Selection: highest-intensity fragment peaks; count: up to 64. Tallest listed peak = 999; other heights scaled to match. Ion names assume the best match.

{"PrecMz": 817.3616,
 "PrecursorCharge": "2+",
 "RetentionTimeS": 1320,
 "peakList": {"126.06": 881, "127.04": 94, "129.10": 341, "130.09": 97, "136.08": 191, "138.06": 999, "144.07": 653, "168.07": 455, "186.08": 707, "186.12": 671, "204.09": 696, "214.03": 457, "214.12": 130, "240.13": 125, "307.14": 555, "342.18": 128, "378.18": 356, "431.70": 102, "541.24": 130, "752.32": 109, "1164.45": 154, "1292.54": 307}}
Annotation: 129.10 [y1-H2O+], 130.09 [y1-NH3+], 136.08 [imm Y], 186.12 [a2+], 214.12 [b2+], 307.14 [y2+], 342.18 [b3+], 378.18 [y3+], 541.24 [y4+], 1164.45 [y9+], 1292.54 [y10+]
Possible identities:
1. NVQKEDESYYAC[+57.0215]K [firm, 99%]
Modifications: carbamidomethylation on C12
Calculated monoisotopic mass: 1632.7090 Da
Mass error: -0.2 ppm
Share of listed intensity explained: 37%
Bonds covered: 6 of 12
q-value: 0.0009
Protein's organism: Dreissena polymorpha

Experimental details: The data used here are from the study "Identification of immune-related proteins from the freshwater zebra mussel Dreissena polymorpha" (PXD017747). Taxonomy: Dreissena polymorpha. The peptides result from digestion with trypsin. Recorded on Q Exactive HF.